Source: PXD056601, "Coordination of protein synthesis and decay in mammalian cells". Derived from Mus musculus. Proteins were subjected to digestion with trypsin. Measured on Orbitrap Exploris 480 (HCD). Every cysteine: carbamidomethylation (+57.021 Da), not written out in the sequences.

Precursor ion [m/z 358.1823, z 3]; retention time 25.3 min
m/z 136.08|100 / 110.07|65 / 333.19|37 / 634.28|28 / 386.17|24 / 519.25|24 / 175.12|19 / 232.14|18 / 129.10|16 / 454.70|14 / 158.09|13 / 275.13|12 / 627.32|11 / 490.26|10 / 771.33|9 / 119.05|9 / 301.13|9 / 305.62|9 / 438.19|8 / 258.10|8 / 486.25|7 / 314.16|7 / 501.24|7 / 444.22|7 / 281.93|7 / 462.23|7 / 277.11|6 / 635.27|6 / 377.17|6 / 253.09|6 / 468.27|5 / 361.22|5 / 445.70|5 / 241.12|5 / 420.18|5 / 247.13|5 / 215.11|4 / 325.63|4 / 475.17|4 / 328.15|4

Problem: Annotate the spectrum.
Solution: [(110.07, "imm. H"), (175.12, "y1"), (158.09, "y1-NH3"), (627.32, "y5"), (490.26, "y4"), (486.25, "y8^2"), (314.16, "y5^2"), (361.22, "y3")]

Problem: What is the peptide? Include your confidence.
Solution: TSEKHESVR (prob. 0.99)
Another precursor seems to contribute: YHHDGETGR [z=3] - y2 232.14, b2 301.13, y3 333.19, b3 438.19, y4 462.23, y5 519.25, y6 634.28, y7 771.33